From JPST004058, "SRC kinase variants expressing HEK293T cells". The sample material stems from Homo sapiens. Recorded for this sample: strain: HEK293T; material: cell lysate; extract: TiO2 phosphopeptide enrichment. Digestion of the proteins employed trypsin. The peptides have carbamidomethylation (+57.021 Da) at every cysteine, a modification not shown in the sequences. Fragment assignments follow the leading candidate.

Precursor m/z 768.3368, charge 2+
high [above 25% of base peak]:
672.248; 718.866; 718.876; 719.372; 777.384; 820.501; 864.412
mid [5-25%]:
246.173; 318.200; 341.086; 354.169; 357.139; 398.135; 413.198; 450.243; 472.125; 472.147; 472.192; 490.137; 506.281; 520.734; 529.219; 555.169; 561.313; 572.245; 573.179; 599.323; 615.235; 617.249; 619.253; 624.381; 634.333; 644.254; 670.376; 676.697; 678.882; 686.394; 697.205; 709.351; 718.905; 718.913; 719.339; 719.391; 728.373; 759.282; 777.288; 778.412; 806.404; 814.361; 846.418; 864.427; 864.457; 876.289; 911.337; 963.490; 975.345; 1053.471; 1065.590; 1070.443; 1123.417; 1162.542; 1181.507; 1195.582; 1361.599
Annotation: y5 (561.313); y7 +SE (777.384); y8 +S (864.427); y9 +V (963.490); y11 +MT (1195.582); b2 +PY[+79.9663] (341.086); b3 +M (472.125); b4 +T (573.179); b5 +V (672.248); b6 +S (759.282); b8 +SE (975.345); y8-H2O (846.418); b4-H2O (555.169); a5 (644.254); precursor-H3PO4++ (719.339)
Assignment: PY[+79.9663]MTVSSEFPAAR [confident]
Modifications: phosphorylation on Y2; Share of listed intensity explained: 21%; Backbone bonds with an ion: 6 of 12; Precursor neutral mass: 1534.659 Da; Residues the ladder does not order: P1-Y2, S7-E8, F9-R13